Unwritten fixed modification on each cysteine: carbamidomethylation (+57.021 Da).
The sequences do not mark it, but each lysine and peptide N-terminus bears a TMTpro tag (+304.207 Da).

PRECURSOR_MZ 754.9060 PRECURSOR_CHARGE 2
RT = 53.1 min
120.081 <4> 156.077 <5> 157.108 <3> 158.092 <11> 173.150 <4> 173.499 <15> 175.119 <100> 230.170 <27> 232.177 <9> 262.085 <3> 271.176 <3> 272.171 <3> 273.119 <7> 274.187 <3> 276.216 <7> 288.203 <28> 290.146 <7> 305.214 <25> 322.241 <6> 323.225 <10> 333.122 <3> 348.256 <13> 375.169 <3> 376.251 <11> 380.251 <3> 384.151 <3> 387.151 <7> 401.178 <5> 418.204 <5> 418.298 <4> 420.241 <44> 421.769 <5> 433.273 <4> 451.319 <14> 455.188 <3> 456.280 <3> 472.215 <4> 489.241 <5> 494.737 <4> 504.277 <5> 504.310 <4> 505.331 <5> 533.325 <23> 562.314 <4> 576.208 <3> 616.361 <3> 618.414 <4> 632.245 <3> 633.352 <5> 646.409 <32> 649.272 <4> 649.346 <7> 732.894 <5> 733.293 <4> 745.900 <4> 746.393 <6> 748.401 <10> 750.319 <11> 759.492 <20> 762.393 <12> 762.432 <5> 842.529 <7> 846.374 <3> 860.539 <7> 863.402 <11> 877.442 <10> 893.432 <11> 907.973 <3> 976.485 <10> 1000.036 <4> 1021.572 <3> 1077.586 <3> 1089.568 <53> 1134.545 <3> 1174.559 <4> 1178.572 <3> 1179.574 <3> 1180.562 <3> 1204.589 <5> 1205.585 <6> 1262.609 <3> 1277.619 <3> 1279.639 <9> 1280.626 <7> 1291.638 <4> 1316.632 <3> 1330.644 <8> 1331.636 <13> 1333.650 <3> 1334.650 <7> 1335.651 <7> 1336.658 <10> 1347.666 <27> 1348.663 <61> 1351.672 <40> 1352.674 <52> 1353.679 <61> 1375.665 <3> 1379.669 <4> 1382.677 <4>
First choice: DLLLTCAQDR
Confidence: 99%
Modifications: only the fixed ones
Share of listed intensity explained: 40%
Backbone bonds with an ion: 9 of 9
Protein: Echinoderm microtubule-associated protein-like 4 (Eml4, A0A0G2K2Z0)
Residues: 616-625
Taxon: Rattus norvegicus
Observed mass: 1507.797 Da
Matched peaks: y1+ at 175.119, y2+ at 290.146, y3+ at 418.204, y4+ at 489.241, y5+ at 649.272, y6+ at 750.319, y7+ at 863.402, y8+ at 976.485, y9+ at 1089.568, b1+ at 420.241, b2+ at 533.325, b3+ at 646.409, b4+ at 759.492, b5+ at 860.539, y1-H2O+ at 157.108, y1-NH3+ at 158.092, y2-NH3+ at 273.119, y3-NH3+ at 401.178, y4-NH3+ at 472.215, y5-NH3+ at 632.245, y6-NH3+ at 733.293, y7-NH3+ at 846.374, b5-H2O+ at 842.529, a2+ at 505.331, a3+ at 618.414, precursor-H2O++ at 745.900, precursor-NH3++ at 746.393, int(TCA) at 333.122, int(LTC) at 375.169, tag ion at 305.214
Another precursor seems to contribute: AQEEMISELR (2+), giving y2+ at 288.203, y4+ at 504.277, b2+ at 504.310, b3+ at 633.352, y6+ at 748.401, b4+ at 762.393, y7+ at 877.442, b5+ at 893.432, y9+ at 1134.545

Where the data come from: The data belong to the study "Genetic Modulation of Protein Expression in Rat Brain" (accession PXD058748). Sample from Rattus norvegicus. Proteins were proteolysed with trypsin. MS instrument: Orbitrap Fusion | fragmentation: HCD.